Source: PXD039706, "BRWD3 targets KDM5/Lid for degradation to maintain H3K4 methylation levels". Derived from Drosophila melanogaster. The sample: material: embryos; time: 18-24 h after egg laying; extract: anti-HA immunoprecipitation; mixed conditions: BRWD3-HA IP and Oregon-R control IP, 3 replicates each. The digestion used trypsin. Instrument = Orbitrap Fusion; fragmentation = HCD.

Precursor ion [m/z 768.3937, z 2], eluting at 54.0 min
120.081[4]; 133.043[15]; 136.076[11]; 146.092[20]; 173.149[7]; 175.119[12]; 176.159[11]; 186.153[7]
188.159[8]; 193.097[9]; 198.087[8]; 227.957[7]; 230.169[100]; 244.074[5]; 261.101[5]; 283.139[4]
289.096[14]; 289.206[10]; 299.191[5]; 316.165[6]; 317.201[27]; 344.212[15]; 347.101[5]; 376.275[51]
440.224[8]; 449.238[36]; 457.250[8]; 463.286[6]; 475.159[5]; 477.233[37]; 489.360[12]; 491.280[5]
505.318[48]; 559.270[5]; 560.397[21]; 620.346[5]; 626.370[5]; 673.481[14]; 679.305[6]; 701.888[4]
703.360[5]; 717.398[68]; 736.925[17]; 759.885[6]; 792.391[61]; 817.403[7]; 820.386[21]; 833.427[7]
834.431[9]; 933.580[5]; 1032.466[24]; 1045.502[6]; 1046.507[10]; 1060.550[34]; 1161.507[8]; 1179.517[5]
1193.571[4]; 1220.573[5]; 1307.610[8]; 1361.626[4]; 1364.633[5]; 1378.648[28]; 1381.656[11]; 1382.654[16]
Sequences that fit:
- [+229.1629]-NFPDNVYPGQR - 0.90
PTMs: a TMT 6/10/11-plex tag on the N-terminus
Theoretical neutral mass: 1534.7731 Da
Precursor error: -0.2 ppm
Matched intensity: 21%
Cleavages seen: 6 of 10
Protein's organism: Drosophila melanogaster
Precursor neutral mass: 1534.773 Da
Assignments:
120.081[4] (immonium F); 133.043[15] (n/a); 136.076[11] (immonium Y); 146.092[20] (n/a); 173.149[7] (n/a); 175.119[12] (y1); 176.159[11] (n/a); 186.153[7] (n/a)
188.159[8] (n/a); 193.097[9] (n/a); 198.087[8] (n/a); 227.957[7] (n/a); 230.169[100] (tag ion); 244.074[5] (n/a); 261.101[5] (n/a); 283.139[4] (n/a)
289.096[14] (n/a); 289.206[10] (n/a); 299.191[5] (n/a); 316.165[6] (n/a); 317.201[27] (n/a); 344.212[15] (b1); 347.101[5] (n/a); 376.275[51] (n/a)
440.224[8] (y4-NH3); 449.238[36] (n/a); 457.250[8] (y4); 463.286[6] (a2); 475.159[5] (n/a); 477.233[37] (n/a); 489.360[12] (n/a); 491.280[5] (b2)
505.318[48] (n/a); 559.270[5] (n/a); 560.397[21] (n/a); 620.346[5] (n/a); 626.370[5] (n/a); 673.481[14] (n/a); 679.305[6] (n/a); 701.888[4] (n/a)
703.360[5] (b4); 717.398[68] (n/a); 736.925[17] (n/a); 759.885[6] (precursor-NH3^2); 792.391[61] (n/a); 817.403[7] (b5); 820.386[21] (n/a); 833.427[7] (y7)
834.431[9] (n/a); 933.580[5] (n/a); 1032.466[24] (n/a); 1045.502[6] (y9); 1046.507[10] (n/a); 1060.550[34] (n/a); 1161.507[8] (n/a); 1179.517[5] (n/a)
1193.571[4] (n/a); 1220.573[5] (n/a); 1307.610[8] (n/a); 1361.626[4] (n/a); 1364.633[5] (n/a); 1378.648[28] (n/a); 1381.656[11] (n/a); 1382.654[16] (n/a)